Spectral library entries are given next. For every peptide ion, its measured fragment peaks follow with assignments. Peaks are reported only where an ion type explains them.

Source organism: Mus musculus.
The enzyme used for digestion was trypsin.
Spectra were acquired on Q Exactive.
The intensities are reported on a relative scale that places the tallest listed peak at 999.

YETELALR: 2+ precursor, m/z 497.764
136.076 : 779 (imm(Y)) / 157.108 : 11 (y1-H2O+) / 157.134 : 23 (LA-CO internal) / 158.092 : 17 (y1-NH3+)
175.119 : 139 (y1+) / 185.129 : 21 (LA internal) / 203.103 : 25 (ET-CO internal) / 213.087 : 15 (ET-H2O internal)
215.139 : 14 (EL-CO internal) / 231.098 : 53 (ET internal) / 243.133 : 13 (EL internal) / 265.118 : 476 (a2+)
271.176 : 51 (y2-NH3+) / 288.203 : 58 (y2+) / 293.113 : 133 (b2+) / 326.170 : 21 (TEL-H2O internal)
342.214 : 42 (y3-NH3+) / 344.181 : 22 (TEL internal) / 359.241 : 150 (y3+) / 376.149 : 15 (b3-H2O+)
394.159 : 16 (b3+) / 415.219 : 17 (TELA internal) / 472.325 : 322 (y4+) / 583.356 : 21 (y5-H2O+)
601.368 : 176 (y5+) / 684.405 : 20 (y6-H2O+) / 685.388 : 20 (y6-NH3+) / 702.415 : 999 (y6+)
813.448 : 143 (y7-H2O+) / 831.455 : 240 (y7+)
Assignment confidence: confident